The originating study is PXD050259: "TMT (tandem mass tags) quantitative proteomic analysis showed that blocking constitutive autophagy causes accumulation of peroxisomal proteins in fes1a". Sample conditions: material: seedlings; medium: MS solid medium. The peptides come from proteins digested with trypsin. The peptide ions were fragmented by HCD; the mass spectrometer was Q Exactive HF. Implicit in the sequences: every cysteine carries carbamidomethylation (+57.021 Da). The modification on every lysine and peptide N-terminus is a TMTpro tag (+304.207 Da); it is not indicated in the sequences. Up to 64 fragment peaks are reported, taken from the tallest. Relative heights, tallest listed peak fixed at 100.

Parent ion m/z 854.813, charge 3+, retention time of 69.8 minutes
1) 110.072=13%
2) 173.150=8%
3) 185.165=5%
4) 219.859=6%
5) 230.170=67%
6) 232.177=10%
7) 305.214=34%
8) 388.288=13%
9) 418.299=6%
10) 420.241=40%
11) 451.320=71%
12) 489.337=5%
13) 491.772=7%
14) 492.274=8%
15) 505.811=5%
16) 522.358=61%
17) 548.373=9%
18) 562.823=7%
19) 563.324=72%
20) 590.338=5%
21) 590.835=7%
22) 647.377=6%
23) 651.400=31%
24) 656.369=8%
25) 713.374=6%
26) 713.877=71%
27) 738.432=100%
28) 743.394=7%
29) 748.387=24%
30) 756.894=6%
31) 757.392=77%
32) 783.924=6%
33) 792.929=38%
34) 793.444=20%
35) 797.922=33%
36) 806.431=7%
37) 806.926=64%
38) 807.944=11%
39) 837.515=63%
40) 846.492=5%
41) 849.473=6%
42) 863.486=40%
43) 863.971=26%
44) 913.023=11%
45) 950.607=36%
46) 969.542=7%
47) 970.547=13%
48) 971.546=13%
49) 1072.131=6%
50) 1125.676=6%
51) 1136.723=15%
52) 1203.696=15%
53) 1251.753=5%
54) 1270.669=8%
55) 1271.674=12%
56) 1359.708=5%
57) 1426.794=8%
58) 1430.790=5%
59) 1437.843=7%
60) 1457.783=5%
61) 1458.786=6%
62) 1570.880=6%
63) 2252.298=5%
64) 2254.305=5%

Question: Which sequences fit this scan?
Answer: DGKTDWDSVIVSEAK - high, 99%

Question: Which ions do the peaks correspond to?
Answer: 305.214 (intact tag); 420.241 (b1); 451.320 (y1); 505.811 (b4 2+); 522.358 (y2); 563.324 (b5 2+); 651.400 (y3); 656.369 (b6 2+); 713.877 (b7 2+); 738.432 (y4); 748.387 (b8-H2O 2+); 757.392 (b8 2+); 797.922 (b9-H2O 2+); 806.926 (b9 2+)

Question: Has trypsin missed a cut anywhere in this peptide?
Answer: Yes: after K3 (1 in all).